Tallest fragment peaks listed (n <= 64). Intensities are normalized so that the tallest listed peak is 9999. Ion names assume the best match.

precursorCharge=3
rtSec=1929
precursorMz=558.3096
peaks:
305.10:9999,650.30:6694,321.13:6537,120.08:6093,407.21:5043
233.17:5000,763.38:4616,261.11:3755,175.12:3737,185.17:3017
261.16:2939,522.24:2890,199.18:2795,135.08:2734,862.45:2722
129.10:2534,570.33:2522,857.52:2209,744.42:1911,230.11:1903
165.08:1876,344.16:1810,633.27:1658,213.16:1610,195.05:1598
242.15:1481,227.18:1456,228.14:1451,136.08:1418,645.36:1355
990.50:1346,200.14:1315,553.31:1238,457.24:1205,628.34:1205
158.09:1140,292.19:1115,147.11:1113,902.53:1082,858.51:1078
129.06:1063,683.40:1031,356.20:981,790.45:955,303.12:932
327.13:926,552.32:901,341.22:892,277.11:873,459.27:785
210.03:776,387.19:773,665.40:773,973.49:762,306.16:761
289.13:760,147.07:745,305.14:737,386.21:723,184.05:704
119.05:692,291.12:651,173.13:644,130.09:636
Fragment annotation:
mz,ion
175.12,y(1) +R
306.16,y(2) +M
407.21,y(3) +T
522.24,y(4) +D
650.30,y(5) +Q
763.38,y(6) +I
862.45,y(7) +V
990.50,y(8) +Q
227.18,b(2) +IL
570.33,b(5) +TQN
683.40,b(6) +I
158.09,y(1)-17
289.13,y(2)-17
633.27,y(5)-17
973.49,y(8)-17
552.32,b(5)-18
665.40,b(6)-18
199.18,a(2)
341.22,int(IQV)
344.16,int(TQN)
356.20,int(QNI)
457.24,int(LTQN)
ID: ILTQNIQVIQDTMR
Estimated probability: 0.99
Elemental formula: C71H125N21O23S | Calculated mass: 1671.8978 Da | Precursor mass error: +5.5 ppm | Share of listed intensity explained: 37% | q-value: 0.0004

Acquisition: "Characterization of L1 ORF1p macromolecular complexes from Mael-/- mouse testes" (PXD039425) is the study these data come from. Sample: Mus musculus. Experimental condition: strain: C57BL/6; material: testis extract; genotype: Mael knockout; time: 3 months of age; treatment: anti-ORF1p immunoprecipitation; rnase treatment: none. The sample was digested using trypsin. The spectra come from Q Exactive, and fragmentation was by HCD.